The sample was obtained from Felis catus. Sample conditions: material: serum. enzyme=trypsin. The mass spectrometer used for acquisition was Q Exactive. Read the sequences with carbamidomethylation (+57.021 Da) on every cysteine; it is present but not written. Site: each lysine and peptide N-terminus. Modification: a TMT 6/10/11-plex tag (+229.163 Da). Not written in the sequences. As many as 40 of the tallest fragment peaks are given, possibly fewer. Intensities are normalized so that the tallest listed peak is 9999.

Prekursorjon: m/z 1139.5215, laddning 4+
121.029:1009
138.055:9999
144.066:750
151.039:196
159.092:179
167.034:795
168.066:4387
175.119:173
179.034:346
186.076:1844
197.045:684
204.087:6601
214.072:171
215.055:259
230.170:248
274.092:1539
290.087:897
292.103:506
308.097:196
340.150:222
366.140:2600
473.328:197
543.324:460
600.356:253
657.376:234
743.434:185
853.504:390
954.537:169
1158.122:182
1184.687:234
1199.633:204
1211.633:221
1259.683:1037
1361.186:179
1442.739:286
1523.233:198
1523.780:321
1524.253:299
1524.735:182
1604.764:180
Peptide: AGALCLSNDTGLGLSLPASLR plus an N-glycan near 2239 Da; its composition is open, taking the precursor as the M+1 isotope peak
Est. probability: 90%
Marked peaks: 138.055 HexNAc fragment | 144.066 HexNAc fragment | 168.066 HexNAc-2H2O | 175.119 y1+ | 186.076 HexNAc-H2O | 204.087 HexNAc | 230.170 tag ion | 366.140 HexHexNAc | 543.324 y5+ | 743.434 y7+ | 1158.122 Y0++ | 1184.687 y12+ | 1259.683 Y1++ | 1361.186 Y2++ | 1442.739 b13-NH3+